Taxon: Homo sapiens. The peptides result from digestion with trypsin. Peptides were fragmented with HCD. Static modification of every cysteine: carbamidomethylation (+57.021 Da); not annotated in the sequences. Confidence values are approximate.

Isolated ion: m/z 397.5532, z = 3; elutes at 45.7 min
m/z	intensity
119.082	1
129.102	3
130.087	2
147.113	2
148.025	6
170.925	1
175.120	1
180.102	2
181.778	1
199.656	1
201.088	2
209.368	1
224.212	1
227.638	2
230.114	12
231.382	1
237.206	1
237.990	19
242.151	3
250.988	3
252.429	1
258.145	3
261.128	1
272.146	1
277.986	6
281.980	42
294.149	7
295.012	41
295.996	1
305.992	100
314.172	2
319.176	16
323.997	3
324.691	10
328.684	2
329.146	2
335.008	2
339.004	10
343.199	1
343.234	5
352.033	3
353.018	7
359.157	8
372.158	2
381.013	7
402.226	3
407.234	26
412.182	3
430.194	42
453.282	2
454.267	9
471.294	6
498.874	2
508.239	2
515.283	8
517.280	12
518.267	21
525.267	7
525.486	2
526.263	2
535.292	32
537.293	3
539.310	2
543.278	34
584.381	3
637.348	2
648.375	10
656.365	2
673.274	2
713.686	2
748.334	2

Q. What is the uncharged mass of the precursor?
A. 1189.638 Da, from (m/z − 1.00728) × 3.

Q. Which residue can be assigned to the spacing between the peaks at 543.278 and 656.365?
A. A residue mass of 113.084, that of leucine or isoleucine (L/I), matches the observed gap of 113.087.

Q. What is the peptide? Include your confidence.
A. TQEAIIQIM[+15.9949]K
Est. probability: 99%

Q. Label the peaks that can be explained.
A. 430.194: b4; 543.278: b5; 535.292: y4; 407.234: y3; 518.267: y4-NH3; 230.114: b2; 517.280: y4-H2O; 648.375: y5; 324.691: y5²⁺; 359.157: b3; 515.283: a5; 525.267: b5-H2O; 294.149: y2; 471.294: y4-CH4SO; 343.234: y3-CH4SO; 129.102: y1-H2O; 412.182: b4-H2O; 584.381: y5-CH4SO; 656.365: b6; 147.113: y1; 314.172: int(EAI); 329.146: int(QEA); 130.087: y1-NH3

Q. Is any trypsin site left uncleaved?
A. No.

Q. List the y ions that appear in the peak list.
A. y1, y2, y3, y4 and y5.

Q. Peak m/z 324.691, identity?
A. The identity of the m/z 324.691 peak is y5²⁺: the last 5 residues (IQIMK), charge 2+.

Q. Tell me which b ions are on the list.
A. b2, b3, b4, b5 and b6.